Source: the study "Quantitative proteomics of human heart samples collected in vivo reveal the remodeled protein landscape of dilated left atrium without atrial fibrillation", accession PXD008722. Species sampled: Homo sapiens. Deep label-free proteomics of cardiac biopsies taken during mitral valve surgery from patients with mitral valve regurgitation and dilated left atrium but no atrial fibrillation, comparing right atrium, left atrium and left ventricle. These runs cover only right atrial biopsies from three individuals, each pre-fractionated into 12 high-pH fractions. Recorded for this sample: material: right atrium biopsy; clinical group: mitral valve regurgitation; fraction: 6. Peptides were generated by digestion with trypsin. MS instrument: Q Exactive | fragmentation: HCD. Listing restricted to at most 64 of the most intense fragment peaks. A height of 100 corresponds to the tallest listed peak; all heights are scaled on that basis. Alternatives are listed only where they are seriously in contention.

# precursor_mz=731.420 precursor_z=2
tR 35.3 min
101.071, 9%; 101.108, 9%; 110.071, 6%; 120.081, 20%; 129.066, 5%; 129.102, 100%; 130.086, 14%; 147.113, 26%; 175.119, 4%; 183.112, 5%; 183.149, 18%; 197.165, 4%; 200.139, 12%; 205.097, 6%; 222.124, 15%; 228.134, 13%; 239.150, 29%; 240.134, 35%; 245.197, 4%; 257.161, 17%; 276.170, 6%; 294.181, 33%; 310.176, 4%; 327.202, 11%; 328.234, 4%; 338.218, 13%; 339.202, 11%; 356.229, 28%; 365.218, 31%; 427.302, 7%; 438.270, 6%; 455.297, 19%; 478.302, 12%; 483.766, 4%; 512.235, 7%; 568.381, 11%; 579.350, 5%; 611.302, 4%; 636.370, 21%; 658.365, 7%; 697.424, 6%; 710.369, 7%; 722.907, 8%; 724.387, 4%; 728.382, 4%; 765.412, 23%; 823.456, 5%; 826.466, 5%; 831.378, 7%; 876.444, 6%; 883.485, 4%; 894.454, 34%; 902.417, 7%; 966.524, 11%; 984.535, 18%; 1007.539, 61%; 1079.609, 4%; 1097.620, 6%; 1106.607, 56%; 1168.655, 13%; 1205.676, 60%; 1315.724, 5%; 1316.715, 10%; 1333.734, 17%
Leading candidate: KQVVLEEGTIAFK
Confidence in the match: 99%
PTMs: none | Intensity explained: 89% | Backbone bonds with an ion: 12 of 12 | Protein match: Platelet glycoprotein 4 (CD36, P16671) | Protein's organism: Homo sapiens | Neutral mass: 1460.825 Da
Marked peaks: 101.071 -> immonium Q; 101.108 -> a1; 120.081 -> immonium F; 129.102 -> y1-18; 130.086 -> y1-17; 147.113 -> y1; 200.139 -> internal QV-28; 228.134 -> internal QV; 239.150 -> b2-18; 240.134 -> b2-17; 257.161 -> b2; 276.170 -> y2-18; 294.181 -> y2; 310.176 -> y6-17^2; 327.202 -> internal QVV; 328.234 -> a3; 338.218 -> b3-18; 339.202 -> b3-17; 356.229 -> b3; 365.218 -> y3; 427.302 -> a4; 438.270 -> b4-17; 455.297 -> b4; 478.302 -> y4; 483.766 -> b9-18^2; 568.381 -> b5; 579.350 -> y5; 636.370 -> y6; 658.365 -> b12^2; 697.424 -> b6; 722.907 -> precursor-17^2; 765.412 -> y7; 826.466 -> b7; 876.444 -> y8-18; 883.485 -> b8; 894.454 -> y8; 966.524 -> b9-18; 984.535 -> b9; 1007.539 -> y9; 1079.609 -> b10-18; 1097.620 -> b10; 1106.607 -> y10; 1168.655 -> b11; 1205.676 -> y11; 1315.724 -> b12; 1316.715 -> y12-17; 1333.734 -> y12